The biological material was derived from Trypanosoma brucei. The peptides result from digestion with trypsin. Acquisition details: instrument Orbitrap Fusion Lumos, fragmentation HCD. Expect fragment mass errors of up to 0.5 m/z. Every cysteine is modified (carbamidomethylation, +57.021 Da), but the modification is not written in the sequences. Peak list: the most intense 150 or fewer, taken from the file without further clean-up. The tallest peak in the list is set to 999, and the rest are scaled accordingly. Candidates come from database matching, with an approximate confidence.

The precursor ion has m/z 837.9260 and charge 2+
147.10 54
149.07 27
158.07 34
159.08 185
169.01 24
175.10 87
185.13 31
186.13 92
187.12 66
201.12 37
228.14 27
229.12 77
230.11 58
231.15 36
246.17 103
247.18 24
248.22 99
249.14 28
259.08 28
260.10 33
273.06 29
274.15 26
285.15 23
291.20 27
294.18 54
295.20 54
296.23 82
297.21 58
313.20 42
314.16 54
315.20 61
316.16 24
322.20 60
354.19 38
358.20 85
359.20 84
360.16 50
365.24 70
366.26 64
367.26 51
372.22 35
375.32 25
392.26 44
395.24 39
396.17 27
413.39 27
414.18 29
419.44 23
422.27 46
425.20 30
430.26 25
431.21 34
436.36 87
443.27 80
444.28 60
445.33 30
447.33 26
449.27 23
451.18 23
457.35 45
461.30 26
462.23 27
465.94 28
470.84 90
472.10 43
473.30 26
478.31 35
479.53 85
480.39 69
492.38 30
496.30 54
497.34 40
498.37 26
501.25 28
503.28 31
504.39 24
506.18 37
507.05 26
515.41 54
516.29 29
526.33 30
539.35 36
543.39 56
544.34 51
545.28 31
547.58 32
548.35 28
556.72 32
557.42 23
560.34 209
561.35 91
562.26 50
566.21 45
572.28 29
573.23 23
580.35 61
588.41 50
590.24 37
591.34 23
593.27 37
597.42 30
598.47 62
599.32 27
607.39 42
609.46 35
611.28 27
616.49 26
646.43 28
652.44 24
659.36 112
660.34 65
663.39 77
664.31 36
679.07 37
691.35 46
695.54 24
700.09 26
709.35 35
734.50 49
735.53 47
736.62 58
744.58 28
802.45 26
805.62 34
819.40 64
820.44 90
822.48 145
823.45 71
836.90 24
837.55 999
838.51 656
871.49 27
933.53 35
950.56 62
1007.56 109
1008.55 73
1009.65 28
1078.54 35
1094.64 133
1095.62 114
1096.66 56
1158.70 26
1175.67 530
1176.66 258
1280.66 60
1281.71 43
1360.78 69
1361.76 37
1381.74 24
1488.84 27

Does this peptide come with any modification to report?
No.

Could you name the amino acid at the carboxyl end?
R, that is, arginine.

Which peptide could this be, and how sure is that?
  SVQGKPQQLEEEFR	high, 99%

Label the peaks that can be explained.
* 175.10 = y1
* 322.20 = y2
* 451.18 = y3
* 709.35 = y5
* 822.48 = y6
* 950.56 = y7
* 1175.67 = y9
* 588.41 = y9^2
* 1360.78 = y11
* 1488.84 = y12
* 315.20 = b3
* 372.22 = b4
* 597.42 = b6
* 691.35 = y5-H2O
* 933.53 = y7-NH3
* 169.01 = b2-H2O
* 354.19 = b4-H2O
* 159.08 = a2
* 823.45 = y6 iso1
* 1176.66 = y9 iso1
* 1361.76 = y11 iso1